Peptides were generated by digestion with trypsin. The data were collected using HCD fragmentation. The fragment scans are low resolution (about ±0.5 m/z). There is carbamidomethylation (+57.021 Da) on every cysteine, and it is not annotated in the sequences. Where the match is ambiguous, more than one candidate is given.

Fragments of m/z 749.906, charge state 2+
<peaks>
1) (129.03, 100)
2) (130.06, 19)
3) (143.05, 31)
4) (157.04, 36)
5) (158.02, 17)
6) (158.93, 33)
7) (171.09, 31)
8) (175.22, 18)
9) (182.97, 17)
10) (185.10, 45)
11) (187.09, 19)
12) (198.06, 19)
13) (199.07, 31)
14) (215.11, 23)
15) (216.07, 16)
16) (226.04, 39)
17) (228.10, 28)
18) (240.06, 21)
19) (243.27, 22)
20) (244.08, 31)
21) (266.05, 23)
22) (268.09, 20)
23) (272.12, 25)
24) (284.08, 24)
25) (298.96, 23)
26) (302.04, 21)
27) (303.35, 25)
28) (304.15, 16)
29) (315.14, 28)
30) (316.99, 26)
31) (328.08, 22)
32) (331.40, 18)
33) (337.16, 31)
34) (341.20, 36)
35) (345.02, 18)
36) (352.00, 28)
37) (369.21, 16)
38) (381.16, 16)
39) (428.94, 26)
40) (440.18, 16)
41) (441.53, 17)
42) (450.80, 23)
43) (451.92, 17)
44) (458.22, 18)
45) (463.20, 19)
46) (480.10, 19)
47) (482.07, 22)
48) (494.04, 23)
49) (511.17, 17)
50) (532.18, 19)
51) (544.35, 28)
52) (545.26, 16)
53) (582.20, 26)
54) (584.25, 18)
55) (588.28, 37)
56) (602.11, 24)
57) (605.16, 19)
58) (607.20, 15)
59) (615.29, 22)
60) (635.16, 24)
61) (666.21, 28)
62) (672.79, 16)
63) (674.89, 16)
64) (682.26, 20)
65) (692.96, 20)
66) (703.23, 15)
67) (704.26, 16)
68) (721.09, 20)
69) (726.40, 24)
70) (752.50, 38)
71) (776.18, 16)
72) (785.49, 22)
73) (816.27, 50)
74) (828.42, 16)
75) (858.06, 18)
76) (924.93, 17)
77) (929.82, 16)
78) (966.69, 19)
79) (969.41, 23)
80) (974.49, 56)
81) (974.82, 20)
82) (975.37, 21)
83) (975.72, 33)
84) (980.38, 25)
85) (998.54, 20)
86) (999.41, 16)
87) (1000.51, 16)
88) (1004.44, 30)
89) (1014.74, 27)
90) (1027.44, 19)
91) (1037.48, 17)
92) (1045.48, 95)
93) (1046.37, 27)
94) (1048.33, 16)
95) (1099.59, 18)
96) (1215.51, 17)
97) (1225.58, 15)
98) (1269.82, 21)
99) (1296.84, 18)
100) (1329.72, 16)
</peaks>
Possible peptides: {"GLIGLAGTIDCVGPR": "almost certain, 99%"}
Mods: only the fixed ones
Share of listed intensity explained: 21%
Backbone bonds with an ion: 10 of 14
Precursor neutral mass: 1497.797 Da
Order taken from the database: G1-L2, G7-T8, C11-G13
Peak labels:
y10	1045.48
y9	974.49
y7	816.27
y5	588.28
b4	341.20
y1-H2O	157.04
b2	171.09
a2	143.05
y10 M+1	1046.37
y2	272.12
b3	284.08
y10-H2O	1027.44
y1	175.22
y12	1215.51
y6	703.23